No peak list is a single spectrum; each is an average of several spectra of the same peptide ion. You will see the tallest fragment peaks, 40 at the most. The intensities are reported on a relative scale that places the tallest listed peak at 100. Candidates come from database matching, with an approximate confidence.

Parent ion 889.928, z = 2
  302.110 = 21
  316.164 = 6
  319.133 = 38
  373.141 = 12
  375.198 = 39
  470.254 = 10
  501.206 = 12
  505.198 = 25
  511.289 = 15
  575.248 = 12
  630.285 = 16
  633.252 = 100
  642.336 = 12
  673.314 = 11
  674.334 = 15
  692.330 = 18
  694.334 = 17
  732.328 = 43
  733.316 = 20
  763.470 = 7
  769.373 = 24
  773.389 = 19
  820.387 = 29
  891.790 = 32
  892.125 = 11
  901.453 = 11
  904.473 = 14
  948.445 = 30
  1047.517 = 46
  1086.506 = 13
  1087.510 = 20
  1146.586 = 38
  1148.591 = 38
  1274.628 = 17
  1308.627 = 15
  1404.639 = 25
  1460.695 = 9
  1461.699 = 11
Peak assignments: y2 +WN (319.133); y4 +GE (505.198); y5 +Q (633.252); y6 +V (732.328); y9 +QQV (1087.510); y12 +PGY (1404.639); b3 +NFL (375.198); b6 +PGY (692.330); b7 +Q (820.387); b8 +Q (948.445); b9 +V (1047.517); b10 +V (1146.586); b11 +Q (1274.628); b13 +GE (1460.695); y2-NH3 (302.110); internal-GEW (373.141); internal-QGEW (501.206); internal-PGYQQV (673.314); b13 M+1 (1461.699)
Ranking: {"NFLPGYQQVVQGEWN": 0.99}
Modified residues: none; Elemental formula: C82H115N21O24; Calculated monoisotopic mass: 1777.8424 Da

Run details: The sample was taken from Zea mays. Frag. method: CID.